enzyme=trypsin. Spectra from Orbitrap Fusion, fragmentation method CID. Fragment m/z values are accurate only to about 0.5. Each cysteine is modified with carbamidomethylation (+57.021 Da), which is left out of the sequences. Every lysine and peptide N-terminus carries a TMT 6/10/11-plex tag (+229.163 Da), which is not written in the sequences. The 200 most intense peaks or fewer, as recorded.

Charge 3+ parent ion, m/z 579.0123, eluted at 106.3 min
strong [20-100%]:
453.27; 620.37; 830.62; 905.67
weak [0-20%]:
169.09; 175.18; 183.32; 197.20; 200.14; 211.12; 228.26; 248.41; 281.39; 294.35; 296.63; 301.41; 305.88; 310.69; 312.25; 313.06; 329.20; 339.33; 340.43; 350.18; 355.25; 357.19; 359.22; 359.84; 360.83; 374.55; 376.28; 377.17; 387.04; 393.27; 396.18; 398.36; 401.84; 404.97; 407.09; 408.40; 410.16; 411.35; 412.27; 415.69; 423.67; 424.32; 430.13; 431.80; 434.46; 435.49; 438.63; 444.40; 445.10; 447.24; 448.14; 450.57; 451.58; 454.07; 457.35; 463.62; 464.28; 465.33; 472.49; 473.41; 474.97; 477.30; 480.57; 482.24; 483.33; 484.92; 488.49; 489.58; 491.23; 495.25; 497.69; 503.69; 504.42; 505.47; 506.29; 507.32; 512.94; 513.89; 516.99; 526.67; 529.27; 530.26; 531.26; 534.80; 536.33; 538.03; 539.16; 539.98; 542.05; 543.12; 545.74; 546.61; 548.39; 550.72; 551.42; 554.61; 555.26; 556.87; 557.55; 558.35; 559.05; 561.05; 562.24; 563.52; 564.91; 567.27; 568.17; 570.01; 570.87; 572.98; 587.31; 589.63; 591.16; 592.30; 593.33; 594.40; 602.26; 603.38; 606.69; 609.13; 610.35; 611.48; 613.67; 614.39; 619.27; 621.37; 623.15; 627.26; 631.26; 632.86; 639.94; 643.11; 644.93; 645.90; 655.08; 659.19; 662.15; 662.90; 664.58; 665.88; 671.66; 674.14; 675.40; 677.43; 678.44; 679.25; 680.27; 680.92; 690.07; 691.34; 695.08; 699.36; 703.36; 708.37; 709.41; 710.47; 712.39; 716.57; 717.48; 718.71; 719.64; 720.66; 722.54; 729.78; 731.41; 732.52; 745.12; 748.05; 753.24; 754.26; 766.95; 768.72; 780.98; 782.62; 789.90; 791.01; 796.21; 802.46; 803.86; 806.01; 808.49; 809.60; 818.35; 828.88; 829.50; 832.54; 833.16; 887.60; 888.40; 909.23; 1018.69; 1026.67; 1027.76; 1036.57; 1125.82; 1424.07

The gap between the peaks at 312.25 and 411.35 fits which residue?
Observed 99.10, residue mass 99.07, matched to valine (V).

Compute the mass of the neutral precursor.
Using (m/z − 1.00728) × 3, the mass is 1734.015 Da.

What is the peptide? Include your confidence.
- YNLPIPVVQAVHR (prob. 99%)

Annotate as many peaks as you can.
175.18 [y(1)], 310.69 [b(3)^2+], 312.25 [y(2)], 355.25 [y(6)^2+], 359.22 [b(4)^2+], 411.35 [y(3)], 412.27 [y(3) iso1], 444.40 [y(8)-H2O^2+], 453.27 [y(8)^2+], 464.28 [b(6)^2+ or y(4)-H2O], 482.24 [y(4)], 483.33 [y(4) iso1], 507.32 [b(2)], 513.89 [b(7)^2+], 558.35 [y(10)^2+], 563.52 [b(8)^2+], 610.35 [y(5)], 611.48 [y(5) iso1], 620.37 [b(3)], 621.37 [b(3) iso1], 709.41 [y(6)], 710.47 [y(6) iso1], 780.98 [b(12)^2+], 808.49 [y(7)], 809.60 [y(7) iso1], 830.62 [b(5)], 905.67 [y(8)], 1018.69 [y(9)], 1026.67 [b(7)], 1027.76 [b(7) iso1]

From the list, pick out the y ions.
y1, y2, y3, y4, y5, y6, y7, y8, y9 and y10.

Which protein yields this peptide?
Cell adhesion protein byn-1 (PAPYR_10882, A0ABQ8U7N8), residues 399 to 411.

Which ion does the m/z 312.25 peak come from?
The m/z 312.25 peak is y(2), meaning the last 2 residues (HR), charge 1+.

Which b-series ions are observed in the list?
b2, b3, b4, b5, b7, b8 and b12.